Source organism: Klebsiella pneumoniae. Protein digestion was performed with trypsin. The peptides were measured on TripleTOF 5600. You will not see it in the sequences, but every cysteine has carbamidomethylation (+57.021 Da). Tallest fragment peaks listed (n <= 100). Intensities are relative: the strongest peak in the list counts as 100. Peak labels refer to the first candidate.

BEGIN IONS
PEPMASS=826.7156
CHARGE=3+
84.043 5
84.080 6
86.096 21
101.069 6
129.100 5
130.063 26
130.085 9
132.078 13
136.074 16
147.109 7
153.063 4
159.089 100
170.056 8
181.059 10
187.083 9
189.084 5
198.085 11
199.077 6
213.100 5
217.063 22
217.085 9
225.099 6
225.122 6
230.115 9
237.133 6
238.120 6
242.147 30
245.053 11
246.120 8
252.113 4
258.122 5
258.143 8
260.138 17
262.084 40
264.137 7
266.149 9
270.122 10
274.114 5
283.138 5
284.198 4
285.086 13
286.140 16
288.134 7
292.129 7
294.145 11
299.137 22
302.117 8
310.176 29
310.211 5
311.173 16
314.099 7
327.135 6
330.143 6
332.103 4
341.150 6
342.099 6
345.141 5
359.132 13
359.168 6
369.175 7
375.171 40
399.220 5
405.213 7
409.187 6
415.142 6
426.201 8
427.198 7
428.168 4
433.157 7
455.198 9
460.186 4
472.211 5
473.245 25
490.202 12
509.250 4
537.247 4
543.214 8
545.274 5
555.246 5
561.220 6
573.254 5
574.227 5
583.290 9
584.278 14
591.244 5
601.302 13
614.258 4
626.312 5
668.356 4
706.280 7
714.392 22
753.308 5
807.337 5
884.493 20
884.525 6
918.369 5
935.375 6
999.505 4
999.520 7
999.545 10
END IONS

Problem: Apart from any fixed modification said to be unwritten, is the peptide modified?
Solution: Yes, list oxidation on M1.

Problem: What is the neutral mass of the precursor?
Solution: Applying (m/z − 1.00728) × 3 yields 2477.125 Da.

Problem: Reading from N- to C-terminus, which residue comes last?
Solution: Lysine (K).

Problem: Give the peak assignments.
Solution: y2 +YK 310.18, y3 +Y 473.25, y4 +Q 601.30, y5 +L 714.39, y7 +GI 884.49, y8 +D 999.52, b2 +M[+15.9949]N 262.08, b3 +I 375.17, b4 +D 490.20, b5 +T 591.24, b6 +D 706.28, b7 +T 807.34, b8 +Q 935.38, y1-NH3 130.09, y4-H2O 583.29, y4-NH3 584.28, b3-CH4SO 311.17, b4-CH4SO 426.20, b5-NH3 574.23, b8-NH3 918.37, int. GIL 284.20, int. DGI 286.14, int. DTQ-H2O 327.14, int. DTQ 345.14, int. LQY 405.21, int. DTDT 433.16, int. QYY 455.20, int. TWDG 460.19, immonium K-NH3 84.08, immonium L/I 86.10, immonium Y 136.07, immonium W 159.09

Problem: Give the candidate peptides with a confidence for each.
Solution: M[+15.9949]NIDTDTQWATWDGILQYYK
Confidence: firm

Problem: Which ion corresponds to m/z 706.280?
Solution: m/z 706.280 represents b6, namely the first 6 residues (MNIDTD), charge 1+.

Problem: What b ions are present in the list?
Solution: b2, b3, b4, b5, b6, b7 and b8.

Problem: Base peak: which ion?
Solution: The ion immonium W gives the peak at m/z 159.089; it corresponds to the immonium ion of tryptophan.